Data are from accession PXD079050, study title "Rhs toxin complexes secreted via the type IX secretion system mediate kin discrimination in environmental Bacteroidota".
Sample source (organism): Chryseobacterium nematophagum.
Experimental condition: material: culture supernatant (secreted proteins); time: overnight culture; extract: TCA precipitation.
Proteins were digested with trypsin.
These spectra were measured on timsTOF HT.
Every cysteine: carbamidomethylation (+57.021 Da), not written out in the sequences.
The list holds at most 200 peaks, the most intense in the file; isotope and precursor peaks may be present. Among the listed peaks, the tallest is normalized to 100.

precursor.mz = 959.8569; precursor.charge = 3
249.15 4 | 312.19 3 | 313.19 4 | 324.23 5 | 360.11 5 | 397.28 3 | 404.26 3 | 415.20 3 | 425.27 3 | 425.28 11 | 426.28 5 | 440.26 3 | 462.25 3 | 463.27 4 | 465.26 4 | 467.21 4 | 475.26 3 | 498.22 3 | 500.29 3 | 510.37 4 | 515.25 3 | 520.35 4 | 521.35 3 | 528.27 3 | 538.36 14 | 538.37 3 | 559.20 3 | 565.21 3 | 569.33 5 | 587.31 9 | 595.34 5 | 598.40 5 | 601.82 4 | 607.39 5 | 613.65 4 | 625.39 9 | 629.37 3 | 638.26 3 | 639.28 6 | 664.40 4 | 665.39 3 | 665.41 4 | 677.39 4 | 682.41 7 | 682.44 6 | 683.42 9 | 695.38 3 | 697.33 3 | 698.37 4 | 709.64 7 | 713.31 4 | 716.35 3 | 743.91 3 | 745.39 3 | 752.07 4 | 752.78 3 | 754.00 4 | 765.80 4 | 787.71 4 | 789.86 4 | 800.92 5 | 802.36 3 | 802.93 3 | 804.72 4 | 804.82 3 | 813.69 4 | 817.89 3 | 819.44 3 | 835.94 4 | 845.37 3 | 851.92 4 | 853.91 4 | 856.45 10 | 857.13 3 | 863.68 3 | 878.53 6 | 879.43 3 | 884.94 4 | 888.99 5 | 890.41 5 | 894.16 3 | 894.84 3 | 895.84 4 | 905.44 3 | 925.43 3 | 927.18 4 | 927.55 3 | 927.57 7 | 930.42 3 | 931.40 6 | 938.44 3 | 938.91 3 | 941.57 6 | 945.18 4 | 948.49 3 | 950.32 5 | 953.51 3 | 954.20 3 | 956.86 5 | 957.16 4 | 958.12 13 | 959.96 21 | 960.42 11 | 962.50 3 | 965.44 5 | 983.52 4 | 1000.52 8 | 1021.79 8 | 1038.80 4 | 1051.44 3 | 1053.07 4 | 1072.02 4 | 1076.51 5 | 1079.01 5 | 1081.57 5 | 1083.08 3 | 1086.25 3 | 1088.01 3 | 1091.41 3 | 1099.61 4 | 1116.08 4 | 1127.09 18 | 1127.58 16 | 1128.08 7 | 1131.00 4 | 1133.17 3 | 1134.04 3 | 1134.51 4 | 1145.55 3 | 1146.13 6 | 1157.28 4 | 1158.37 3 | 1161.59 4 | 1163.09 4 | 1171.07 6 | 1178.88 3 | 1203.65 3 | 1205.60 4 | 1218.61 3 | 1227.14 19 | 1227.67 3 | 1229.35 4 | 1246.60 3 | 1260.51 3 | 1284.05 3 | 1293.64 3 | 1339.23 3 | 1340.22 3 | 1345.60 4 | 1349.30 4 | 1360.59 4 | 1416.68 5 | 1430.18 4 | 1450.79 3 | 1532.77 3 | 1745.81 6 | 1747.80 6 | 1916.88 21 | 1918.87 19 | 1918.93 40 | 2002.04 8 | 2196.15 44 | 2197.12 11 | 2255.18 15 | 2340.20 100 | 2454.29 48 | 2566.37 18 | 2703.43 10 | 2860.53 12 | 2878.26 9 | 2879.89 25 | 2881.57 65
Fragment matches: 312.19 [b_3] | 324.23 [internal PLI] | 425.28 [b_4] | 426.28 [b_4 M+1] | 475.26 [internal FDVL] | 510.37 [a_5] | 520.35 [b_5-H2O] | 521.35 [b_5-H2O M+1] | 538.36 [b_5] | 587.31 [y_5] | 595.34 [y_10++] | 607.39 [b_6-H2O] | 625.39 [b_6] | 664.40 [b_7-H2O] | 682.41 [b_7] | 698.37 [y_6-NH3] | 835.94 [b_16-H2O++] | 878.53 [b_9] | 927.57 [y_8] | 954.20 [precursor-NH3+++] | 1000.52 [y_17++] | 1127.09 [y_20++] | 1127.58 [y_20++ M+1] | 1128.08 [y_20++ M+2] | 1146.13 [b_21++] | 1161.59 [y_21-H2O++] | 1218.61 [y_22-NH3++] | 1227.14 [y_22++] | 2196.15 [y_19] | 2340.20 [y_21] | 2566.37 [y_23] | 2703.43 [b_25]
Proposed peptides: {"TPLIISGPVPQGDRQEFDVLKPSIDR": 0.90}
Calculated monoisotopic mass: 2876.5396 Da; Error: +3.2 ppm; Intensity explained: 31%; Bonds covered: 10 of 25; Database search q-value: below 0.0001; Source protein: Protein translocase subunit SecA (secA, A0A3M7TCD5); Observed mass: 2876.549 Da; Residues whose order the peaks leave open: T1-L3, P8-V9, P10-E16, F17-D18, V19-K21, P22-D25